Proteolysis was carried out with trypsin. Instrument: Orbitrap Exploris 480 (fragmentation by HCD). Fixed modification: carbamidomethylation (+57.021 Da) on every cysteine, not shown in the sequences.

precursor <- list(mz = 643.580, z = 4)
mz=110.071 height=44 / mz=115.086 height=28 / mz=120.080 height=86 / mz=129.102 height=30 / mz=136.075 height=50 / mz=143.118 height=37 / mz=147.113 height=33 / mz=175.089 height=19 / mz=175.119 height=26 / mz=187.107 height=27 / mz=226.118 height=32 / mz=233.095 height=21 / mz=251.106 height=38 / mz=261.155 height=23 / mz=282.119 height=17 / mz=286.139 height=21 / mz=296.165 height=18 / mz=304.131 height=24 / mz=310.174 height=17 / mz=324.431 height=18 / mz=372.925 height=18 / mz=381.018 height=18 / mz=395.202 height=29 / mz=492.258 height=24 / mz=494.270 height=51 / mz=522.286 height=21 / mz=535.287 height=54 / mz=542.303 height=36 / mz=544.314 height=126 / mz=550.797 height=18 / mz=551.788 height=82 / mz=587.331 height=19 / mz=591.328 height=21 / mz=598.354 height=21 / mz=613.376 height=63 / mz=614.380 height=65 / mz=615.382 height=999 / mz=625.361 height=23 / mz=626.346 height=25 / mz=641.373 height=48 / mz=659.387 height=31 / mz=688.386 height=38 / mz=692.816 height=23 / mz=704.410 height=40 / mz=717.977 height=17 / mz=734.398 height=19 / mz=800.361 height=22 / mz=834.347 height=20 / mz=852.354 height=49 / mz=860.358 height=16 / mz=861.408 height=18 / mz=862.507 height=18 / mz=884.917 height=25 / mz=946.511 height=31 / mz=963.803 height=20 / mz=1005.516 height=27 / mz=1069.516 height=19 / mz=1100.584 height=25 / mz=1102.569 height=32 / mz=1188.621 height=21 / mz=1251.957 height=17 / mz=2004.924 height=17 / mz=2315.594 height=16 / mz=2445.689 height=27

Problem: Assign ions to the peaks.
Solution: y4 535.287 | b5 494.270 | Y immonium 136.075 | H immonium 110.071 | b7 704.410 | y1 147.113 | y1-H2O 129.102 | b4 395.202 | y14^2+ 884.917 | y10^2+ 692.816 | b6 591.328 | y8 1069.516 | b6^2+ 296.165 | y6 861.408 | y2 310.174 | b3 282.119

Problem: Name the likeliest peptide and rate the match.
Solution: GSHLVPLVGIDVWEHAYYPQYK
Conf.: 99%
Not ruled out: nothing close

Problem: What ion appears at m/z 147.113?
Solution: The m/z 147.113 peak is y1, meaning the last residue (K), charge 1+.

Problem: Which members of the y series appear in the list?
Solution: y1, y2, y4, y6, y8, y10 and y14.

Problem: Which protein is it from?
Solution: superoxide dismutase (HID58_082367, A0ABQ7YAF3, Brassica napus), residues 203 to 224.